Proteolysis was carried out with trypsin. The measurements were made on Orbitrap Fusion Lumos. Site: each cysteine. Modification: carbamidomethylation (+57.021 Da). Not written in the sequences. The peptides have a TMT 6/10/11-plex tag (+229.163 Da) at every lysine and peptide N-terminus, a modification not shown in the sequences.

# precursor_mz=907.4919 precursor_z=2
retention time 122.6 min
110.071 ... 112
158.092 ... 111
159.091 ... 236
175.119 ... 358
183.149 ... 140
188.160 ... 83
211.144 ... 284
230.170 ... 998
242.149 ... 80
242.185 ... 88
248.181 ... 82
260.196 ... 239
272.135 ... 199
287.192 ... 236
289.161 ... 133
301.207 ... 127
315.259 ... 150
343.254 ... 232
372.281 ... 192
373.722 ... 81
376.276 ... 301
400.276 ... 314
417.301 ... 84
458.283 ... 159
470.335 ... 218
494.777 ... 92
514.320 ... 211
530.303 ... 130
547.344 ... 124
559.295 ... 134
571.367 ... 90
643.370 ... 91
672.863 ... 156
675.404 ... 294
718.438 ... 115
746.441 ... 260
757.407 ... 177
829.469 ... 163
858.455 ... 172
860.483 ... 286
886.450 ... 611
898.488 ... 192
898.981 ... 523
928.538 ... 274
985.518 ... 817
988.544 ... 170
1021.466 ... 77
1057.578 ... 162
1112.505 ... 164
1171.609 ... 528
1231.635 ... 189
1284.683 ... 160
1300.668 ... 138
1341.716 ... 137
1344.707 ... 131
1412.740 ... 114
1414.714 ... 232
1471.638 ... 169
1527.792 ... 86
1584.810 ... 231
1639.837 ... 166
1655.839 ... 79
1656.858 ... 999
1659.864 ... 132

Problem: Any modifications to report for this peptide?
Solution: Modifications to report: none.

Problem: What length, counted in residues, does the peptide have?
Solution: The peptide has 14 residues.

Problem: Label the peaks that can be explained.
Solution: 175.12 = y1 +R, 289.16 = y2 +N, 530.30 = y5 +GAI, 829.47 = y7 +WI, 928.54 = y8 +V, 1057.58 = y9 +E, 1300.67 = y11 +EN, 1414.71 = y12 +N, 1527.79 = y13 +L, 287.19 = b1 +G, 400.28 = b2 +L, 514.32 = b3 +N, 643.37 = b4 +E, 757.41 = b5 +N, 886.45 = b6 +E, 985.52 = b7 +V, 1171.61 = b8 +W, 1284.68 = b9 +I, 1341.72 = b10 +G, 1412.74 = b11 +A, 158.09 = y1-NH3, 272.14 = y2-NH3, 372.28 = a2, 858.46 = a6, 898.49 = p-H2O++, 898.98 = p-NH3++, 242.15 = internal IGA, 159.09 = Imm-W, 230.17 = cleaved tag

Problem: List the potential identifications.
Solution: GLNENEVWIGAINR [near certain]

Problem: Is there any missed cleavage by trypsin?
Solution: The peptide contains none.

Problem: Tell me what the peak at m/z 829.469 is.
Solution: Peak at m/z 829.469, assigned y7: the last 7 residues (WIGAINR), charge 1+.

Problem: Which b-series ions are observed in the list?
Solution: b1, b2, b3, b4, b5, b6, b7, b8, b9, b10 and b11.

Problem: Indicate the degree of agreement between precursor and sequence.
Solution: We calculate m/z 907.4915, so the error is +0.4 ppm.